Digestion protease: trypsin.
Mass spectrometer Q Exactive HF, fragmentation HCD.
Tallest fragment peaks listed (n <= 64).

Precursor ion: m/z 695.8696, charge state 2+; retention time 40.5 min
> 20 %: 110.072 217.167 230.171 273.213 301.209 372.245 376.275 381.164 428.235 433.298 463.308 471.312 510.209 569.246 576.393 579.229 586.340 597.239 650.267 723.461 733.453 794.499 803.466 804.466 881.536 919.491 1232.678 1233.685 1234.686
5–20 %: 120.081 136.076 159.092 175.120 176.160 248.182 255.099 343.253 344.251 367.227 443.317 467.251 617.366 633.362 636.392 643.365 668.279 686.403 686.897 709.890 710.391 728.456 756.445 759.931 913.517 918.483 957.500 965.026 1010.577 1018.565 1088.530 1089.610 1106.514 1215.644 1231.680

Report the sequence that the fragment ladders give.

Precursor m/z = 695.8696, charge = 2+, neutral mass = 1389.725 Da.

y ions read from the C-terminal end; the starting point is water plus a proton (19.018):
y1 376.275: +357.257 = K(+229.16)
y2 463.308: +87.033 = S
y3 576.393: +113.085 = L/I
y4 723.461: +147.068 = F
y5 794.499: +71.038 = A
y6 881.536: +87.037 = S
y7 1010.577: +129.041 = E
Remainder from the last y ion to MH+: 380.15 = C(+47.98) with the terminal +229.16

From the N-terminus, the b series, with one proton (1.007) as its origin:
b1 381.164: +380.157 = C(+47.98) with the terminal +229.16
b2 510.209: +129.045 = E
b3 597.239: +87.030 = S
b4 668.279: +71.040 = A

The spectrum matches (+229.16)-C(+47.98)ESAFLSK(+229.16), whose calculated mass is 1389.722 Da. Caveat: nothing in these steps tells L from I.

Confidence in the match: 90%
Peak labels:
m/z 230.171: tag ion
m/z 463.308: y2
m/z 376.275: y1
m/z 723.461: y4
m/z 576.393: y3
m/z 579.229: b3-H2O
m/z 381.164: b1
m/z 650.267: b4-H2O
m/z 510.209: b2
m/z 597.239: b3
m/z 881.536: y6
m/z 569.246: a3
m/z 794.499: y5
m/z 1010.577: y7
m/z 120.081: immonium F
m/z 668.279: b4